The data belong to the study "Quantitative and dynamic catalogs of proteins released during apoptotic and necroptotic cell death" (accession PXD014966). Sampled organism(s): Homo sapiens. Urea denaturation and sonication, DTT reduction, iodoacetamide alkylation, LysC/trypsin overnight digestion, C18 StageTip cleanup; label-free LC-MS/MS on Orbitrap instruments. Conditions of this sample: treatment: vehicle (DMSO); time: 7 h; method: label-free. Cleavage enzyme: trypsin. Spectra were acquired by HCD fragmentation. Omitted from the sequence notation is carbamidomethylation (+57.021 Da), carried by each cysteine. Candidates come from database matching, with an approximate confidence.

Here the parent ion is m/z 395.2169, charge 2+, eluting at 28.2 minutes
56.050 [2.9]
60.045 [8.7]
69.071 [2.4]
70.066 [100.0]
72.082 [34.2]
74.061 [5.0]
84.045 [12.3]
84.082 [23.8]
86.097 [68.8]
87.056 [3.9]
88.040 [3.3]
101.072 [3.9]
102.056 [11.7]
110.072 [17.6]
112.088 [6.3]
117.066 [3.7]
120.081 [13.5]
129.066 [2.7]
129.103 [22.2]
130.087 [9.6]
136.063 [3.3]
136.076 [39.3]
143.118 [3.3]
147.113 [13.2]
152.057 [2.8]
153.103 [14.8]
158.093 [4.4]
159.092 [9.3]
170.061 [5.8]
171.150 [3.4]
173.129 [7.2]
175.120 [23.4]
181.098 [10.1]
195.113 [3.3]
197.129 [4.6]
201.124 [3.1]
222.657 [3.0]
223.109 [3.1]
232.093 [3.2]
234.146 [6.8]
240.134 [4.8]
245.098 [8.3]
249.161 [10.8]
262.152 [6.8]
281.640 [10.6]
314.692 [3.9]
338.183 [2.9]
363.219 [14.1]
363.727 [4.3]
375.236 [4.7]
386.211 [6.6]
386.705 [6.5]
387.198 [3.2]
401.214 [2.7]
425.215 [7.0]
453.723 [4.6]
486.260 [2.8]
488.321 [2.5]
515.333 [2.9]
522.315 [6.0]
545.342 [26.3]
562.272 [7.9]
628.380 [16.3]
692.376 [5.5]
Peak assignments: 60.045 immonium S, 70.066 immonium P, 86.097 immonium L/I, 112.088 immonium R-NH3, 158.093 y(1)-NH3, 175.120 y(1), 181.098 b(2)-CH4SO, 245.098 b(2), 262.152 y(2), 338.183 y(6)-NH3++, 363.219 precursor-CH4SO++, 375.236 y(3), 386.211 precursor-H2O++, 386.705 precursor-NH3++, 488.321 y(4), 545.342 y(5), 628.380 y(6)-CH4SO, 692.376 y(6)
Putative peptide: PM[Oxidation]GLLSR
P(correct): 99%
Could also be: n/a
Mods: oxidation on M2
Calculated mass: 788.4215 Da
Precursor mass error: -2.8 ppm
Intensity explained: 46%
Bonds covered: 6 of 6
Measured neutral mass: 788.419 Da